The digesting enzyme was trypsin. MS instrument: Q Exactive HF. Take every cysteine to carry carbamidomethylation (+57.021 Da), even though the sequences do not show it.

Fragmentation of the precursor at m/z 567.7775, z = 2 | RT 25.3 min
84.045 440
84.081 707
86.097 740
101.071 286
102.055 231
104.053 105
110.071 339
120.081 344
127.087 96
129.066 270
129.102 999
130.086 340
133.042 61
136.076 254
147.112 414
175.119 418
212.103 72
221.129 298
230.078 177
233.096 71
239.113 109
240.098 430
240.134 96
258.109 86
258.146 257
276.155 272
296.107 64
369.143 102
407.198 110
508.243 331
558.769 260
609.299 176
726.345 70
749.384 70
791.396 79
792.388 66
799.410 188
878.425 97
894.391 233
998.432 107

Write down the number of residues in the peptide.
9 residues long.

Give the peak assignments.
mz,ion
147.112,y1 +K
276.155,y2 +E
407.198,y3 +M
508.243,y4 +T
749.384,y6 +QI
878.425,y7 +E
129.102,y1-H2O
130.086,y1-NH3
258.146,y2-H2O
239.113,b2-H2O
240.098,b2-NH3
369.143,b3-NH3
609.299,b5-H2O
101.071,a1
558.769,prec-H2O^2+
233.096,int(TM)
258.109,int(QE)
84.045,imm(E-H2O)
84.081,imm(K-NH3)
86.097,imm(L/I)
102.055,imm(E)
104.053,imm(M)

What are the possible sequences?
QQEQITMEK
Est. probability: 99%

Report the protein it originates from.
Uncharacterized protein (DPMN_154149, A0A9D4FPE1), residues 243 to 251; number of other genes with the same peptide: 1.